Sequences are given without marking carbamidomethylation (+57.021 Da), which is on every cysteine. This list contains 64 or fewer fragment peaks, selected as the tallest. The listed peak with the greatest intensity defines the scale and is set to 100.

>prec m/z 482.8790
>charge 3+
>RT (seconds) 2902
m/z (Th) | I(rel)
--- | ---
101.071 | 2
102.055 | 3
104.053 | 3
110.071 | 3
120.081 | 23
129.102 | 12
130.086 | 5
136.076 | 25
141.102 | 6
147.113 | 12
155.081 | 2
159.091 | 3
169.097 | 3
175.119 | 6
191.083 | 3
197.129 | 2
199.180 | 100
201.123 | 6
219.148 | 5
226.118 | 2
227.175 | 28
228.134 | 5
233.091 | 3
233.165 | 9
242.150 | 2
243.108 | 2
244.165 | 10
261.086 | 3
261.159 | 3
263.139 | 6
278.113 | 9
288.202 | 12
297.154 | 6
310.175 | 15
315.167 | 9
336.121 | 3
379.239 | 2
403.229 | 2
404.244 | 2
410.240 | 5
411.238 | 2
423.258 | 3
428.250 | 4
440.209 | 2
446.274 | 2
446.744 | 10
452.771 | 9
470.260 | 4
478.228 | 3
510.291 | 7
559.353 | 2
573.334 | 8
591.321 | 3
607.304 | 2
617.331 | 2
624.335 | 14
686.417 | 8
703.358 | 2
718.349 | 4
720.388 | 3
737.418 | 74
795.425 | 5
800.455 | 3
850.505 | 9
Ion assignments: 102.055 is E immonium | 104.053 is M immonium | 120.081 is F immonium | 129.102 is y1-H2O | 130.086 is y1-NH3 | 136.076 is Y immonium | 147.113 is y1 | 244.165 is y2 | 470.260 is y4 | 617.331 is y5
Sequence: NEEYFM(ox)FPEPK
Estimated probability: 90%
Modified residues: oxidation on M6; Chemical formula: C67H91N13O21S; Calculated monoisotopic mass: 1445.6173 Da; Precursor mass error: -1.5 ppm; Intensity explained: 18%; Bond coverage: 4 of 10; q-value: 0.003; Protein's organism: Homo sapiens; Neutral mass: 1445.615 Da; Residues whose order the peaks leave open: N1-M6, P8-E9

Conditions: Sample species: Homo sapiens. Sample details: strain: HEK293T; material: cell lysate; extract: anti-FLAG immunoprecipitate, 3×FLAG peptide eluate; time: 48 h after transfection. Protease: trypsin. How were the spectra acquired? On Q Exactive HF, using HCD.